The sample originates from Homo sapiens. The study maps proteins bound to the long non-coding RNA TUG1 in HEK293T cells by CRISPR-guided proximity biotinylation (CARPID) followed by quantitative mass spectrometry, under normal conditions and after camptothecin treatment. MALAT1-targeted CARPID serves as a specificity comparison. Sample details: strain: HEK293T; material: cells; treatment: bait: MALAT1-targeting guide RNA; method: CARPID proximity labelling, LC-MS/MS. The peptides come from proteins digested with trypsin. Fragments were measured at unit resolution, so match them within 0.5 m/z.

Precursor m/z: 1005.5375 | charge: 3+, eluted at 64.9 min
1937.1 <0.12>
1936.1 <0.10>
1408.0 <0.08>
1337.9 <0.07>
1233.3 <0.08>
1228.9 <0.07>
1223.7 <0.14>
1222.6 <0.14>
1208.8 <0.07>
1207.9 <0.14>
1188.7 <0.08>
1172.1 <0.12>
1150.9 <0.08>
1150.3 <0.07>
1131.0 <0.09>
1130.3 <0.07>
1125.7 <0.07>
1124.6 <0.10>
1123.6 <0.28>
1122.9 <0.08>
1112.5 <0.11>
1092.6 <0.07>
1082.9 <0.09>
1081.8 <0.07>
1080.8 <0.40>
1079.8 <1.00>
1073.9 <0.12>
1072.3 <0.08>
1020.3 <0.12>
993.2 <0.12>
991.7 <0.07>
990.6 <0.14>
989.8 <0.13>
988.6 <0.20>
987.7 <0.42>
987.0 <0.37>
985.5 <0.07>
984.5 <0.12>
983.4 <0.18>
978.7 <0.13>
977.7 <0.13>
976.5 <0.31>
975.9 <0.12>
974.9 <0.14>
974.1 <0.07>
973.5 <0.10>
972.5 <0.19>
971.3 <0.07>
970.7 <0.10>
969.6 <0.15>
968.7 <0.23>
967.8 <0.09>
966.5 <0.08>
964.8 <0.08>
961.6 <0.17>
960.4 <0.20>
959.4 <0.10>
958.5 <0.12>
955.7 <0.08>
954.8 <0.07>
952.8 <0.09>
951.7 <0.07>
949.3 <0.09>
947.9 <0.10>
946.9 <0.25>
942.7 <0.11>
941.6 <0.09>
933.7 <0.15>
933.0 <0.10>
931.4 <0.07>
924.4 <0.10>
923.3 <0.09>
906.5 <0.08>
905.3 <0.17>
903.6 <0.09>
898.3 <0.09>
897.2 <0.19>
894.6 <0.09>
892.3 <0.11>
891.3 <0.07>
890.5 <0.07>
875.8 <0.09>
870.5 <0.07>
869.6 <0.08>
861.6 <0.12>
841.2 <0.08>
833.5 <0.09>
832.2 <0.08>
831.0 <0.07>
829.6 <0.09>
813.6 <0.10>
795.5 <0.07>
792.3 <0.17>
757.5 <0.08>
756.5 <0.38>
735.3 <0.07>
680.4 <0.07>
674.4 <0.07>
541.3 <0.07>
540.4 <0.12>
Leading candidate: EQYEQ(+0.98)ILAFVQGTVAEGAPIIPISAQLK (60%); EQ(+0.98)YEQILAFVQGTVAEGAPIIPISAQLK (30%)
Explained peaks, assuming the first: y10^2+ = 540.4, y7 = 756.5, y7 iso1 = 757.5, b6 = 792.3, b15-18^2+ = 831.0, y8 = 869.6, y18^2+ = 897.2, b17^2+ = 933.0, y19^2+ = 946.9, b8-18 = 958.5, b18^2+ = 968.7, b8 = 976.5, b8 iso1 = 977.7, y20^2+ = 1020.3, b20^2+ = 1073.9, y10 = 1079.8, y10 iso1 = 1080.8, y22^2+ = 1112.5, b9 = 1123.6, b9 iso1 = 1124.6, b21^2+ = 1130.3, y12 = 1207.9, y12 iso1 = 1208.8, b10 = 1222.6, y24^2+ = 1233.3, y14 = 1408.0, b18 = 1936.1, b18 iso1 = 1937.1